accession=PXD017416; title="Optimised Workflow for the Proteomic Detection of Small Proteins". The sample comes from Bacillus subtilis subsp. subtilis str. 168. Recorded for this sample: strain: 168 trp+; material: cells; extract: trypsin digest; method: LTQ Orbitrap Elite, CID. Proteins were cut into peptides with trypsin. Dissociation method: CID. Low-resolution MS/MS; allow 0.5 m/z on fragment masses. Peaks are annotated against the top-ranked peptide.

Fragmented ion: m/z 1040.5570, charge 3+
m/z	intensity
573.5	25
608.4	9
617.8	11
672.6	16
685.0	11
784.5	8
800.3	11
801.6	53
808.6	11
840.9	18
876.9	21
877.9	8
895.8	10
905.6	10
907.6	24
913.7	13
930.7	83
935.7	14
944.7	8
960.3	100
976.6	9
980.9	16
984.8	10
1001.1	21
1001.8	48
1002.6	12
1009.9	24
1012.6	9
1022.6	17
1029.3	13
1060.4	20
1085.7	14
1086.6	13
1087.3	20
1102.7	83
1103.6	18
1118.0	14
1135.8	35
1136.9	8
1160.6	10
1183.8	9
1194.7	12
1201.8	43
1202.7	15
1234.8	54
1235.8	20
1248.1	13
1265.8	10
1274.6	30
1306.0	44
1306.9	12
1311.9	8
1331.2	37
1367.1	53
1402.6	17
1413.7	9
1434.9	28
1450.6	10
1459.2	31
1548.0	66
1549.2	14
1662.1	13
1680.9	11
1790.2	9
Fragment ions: none
Top candidate: unknown
Precursor neutral mass: 3118.649 Da